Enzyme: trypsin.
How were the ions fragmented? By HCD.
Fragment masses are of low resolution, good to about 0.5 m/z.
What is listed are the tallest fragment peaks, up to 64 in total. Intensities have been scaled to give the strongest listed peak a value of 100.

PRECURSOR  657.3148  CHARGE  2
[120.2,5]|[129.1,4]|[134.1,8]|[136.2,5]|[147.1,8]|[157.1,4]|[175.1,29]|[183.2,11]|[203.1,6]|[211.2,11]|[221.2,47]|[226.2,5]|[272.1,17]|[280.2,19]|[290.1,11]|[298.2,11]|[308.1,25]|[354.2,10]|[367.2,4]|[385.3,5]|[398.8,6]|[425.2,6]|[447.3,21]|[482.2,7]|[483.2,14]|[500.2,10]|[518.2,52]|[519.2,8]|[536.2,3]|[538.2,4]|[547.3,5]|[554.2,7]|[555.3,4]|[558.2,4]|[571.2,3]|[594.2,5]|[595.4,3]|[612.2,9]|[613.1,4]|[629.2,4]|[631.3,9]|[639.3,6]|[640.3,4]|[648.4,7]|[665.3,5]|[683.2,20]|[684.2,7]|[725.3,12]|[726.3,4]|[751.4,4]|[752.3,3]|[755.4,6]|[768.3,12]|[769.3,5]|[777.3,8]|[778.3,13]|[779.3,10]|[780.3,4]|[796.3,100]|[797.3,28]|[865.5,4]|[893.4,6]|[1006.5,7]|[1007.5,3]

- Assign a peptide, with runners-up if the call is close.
  APQQEELPLSSD - almost certain

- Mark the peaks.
  134.1 y1
221.2 y2
308.1 y3
518.2 y5
631.3 y6
425.2 b4
554.2 b5
683.2 b6
796.3 b7
893.4 b8
1006.5 b9
203.1 y2-H2O
290.1 y3-H2O
500.2 y5-H2O
280.2 b3-NH3
536.2 b5-H2O
665.3 b6-H2O
778.3 b7-H2O
865.5 a8
648.4 prec-H2O(2+)
519.2 y5 13C
684.2 b6 13C
797.3 b7 13C
1007.5 b9 13C

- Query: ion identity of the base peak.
  m/z 796.3 corresponds to b7, i.e. the first 7 residues (APQQEEL), charge 1+.